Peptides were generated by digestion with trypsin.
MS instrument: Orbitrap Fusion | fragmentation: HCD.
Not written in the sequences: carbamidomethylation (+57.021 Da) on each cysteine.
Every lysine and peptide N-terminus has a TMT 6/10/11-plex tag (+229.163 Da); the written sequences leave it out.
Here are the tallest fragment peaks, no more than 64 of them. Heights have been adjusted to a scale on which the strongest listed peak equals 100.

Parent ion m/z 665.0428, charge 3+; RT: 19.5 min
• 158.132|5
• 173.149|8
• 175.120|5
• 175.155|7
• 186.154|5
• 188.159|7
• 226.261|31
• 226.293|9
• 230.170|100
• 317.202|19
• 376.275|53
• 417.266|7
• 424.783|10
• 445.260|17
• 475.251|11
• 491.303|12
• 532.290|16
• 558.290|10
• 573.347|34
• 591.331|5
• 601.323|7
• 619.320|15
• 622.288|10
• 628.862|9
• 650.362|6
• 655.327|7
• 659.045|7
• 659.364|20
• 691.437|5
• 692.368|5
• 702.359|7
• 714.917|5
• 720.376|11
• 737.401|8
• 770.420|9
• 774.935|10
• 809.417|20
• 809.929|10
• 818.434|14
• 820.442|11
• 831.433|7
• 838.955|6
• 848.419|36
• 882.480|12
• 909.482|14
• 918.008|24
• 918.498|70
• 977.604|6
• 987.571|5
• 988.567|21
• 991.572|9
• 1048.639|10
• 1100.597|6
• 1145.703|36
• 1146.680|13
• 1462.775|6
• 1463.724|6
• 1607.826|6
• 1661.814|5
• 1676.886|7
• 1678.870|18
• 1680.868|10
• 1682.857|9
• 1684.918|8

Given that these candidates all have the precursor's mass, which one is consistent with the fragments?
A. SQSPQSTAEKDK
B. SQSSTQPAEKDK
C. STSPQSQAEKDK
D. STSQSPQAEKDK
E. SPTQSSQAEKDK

B = SQSSTQPAEKDK. b and y ions with a match: 11 for A, 16 for B, 8 for C, 9 for D and 8 for E.

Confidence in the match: almost certain, 99%
Peaks accounted for: 230.170 = cleaved tag, 376.275 = y1, 1145.703 = y6, 848.419 = b6, 573.347 = y6++, 659.364 = parent-NH3+++, 809.417 = b11++, 317.202 = b1, 445.260 = b2, 532.290 = b3, 619.320 = b4, 491.303 = y2, 720.376 = b5, 1048.639 = y5, 774.935 = y10++, 424.783 = y3++, 628.862 = y7-NH3++, 770.420 = PAEKD internal, 417.266 = a2, 601.323 = b4-H2O, 659.045 = parent-H2O+++, 702.359 = b5-H2O, 838.955 = y11++, 977.604 = y4, 591.331 = a4